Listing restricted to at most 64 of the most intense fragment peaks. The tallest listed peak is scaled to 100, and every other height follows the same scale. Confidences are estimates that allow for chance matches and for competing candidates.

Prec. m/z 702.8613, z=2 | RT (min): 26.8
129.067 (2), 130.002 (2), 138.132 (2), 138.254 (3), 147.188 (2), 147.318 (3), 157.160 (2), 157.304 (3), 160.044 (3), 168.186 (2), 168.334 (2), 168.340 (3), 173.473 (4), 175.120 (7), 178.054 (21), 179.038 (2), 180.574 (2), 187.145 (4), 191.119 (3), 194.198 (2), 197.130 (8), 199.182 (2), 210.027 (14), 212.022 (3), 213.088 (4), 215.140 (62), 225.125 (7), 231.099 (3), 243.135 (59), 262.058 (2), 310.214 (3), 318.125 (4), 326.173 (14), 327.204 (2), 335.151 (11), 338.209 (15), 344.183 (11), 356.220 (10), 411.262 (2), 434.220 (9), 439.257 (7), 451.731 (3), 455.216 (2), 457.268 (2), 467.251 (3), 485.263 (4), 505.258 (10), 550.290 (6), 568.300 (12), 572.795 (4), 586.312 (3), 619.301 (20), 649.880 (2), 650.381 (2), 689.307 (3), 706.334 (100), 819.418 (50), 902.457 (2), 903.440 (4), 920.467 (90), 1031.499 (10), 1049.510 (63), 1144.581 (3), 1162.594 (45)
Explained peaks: y1 (175.120) | int ET-H2O (213.088) | a2 (215.140) | b2-H2O (225.125) | int ET (231.099) | b2 (243.135) | y2-NH3 (318.125) | int LET-H2O (326.173) | y2 (335.151) | b3-H2O (338.209) | int LET (344.183) | b3 (356.220) | y3 (434.220) | y8-H2O^2+ (451.731) | a4 (457.268) | b4-H2O (467.251) | b4 (485.263) | y4 (505.258) | b5-H2O (568.300) | y10-H2O^2+ (572.795) | b5 (586.312) | y5 (619.301) | y6-NH3 (689.307) | y6 (706.334) | y7 (819.418) | y8-H2O (902.457) | y8-NH3 (903.440) | y8 (920.467) | y9-H2O (1031.499) | y9 (1049.510) | y10-H2O (1144.581) | y10 (1162.594)
Putative IDs:
- EILETISNAVC(cam)R: 99%
Modifications: carbamidomethylation on C11
Calculated mass: 1403.7079 Da
Precursor mass error: +0.1 ppm
Bonds covered: 10 of 11
Protein: Large ribosomal subunit protein bL9 (RplI, Q1Q7I4)
Residues: 67-78
Organism: Kuenenia stuttgartiensis
Measured neutral mass: 1403.708 Da

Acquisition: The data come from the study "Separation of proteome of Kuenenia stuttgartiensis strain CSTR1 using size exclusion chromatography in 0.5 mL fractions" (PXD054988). Sample origin: Candidatus Kuenenia stuttgartensis. Cell extract of the anammox bacterium Kuenenia stuttgartiensis strain CSTR1 was separated by size exclusion chromatography into 0.5 mL fractions. Each fraction and the crude extract were analysed by shotgun proteomics to map protein elution profiles. The sample: run type: fraction series; strain: CSTR1; material: cell extract; extract: size exclusion fraction F4 (0.5 mL); fraction: F4. The proteins underwent trypsin digestion. The measurements used Orbitrap Fusion as the mass spectrometer and HCD for fragmentation.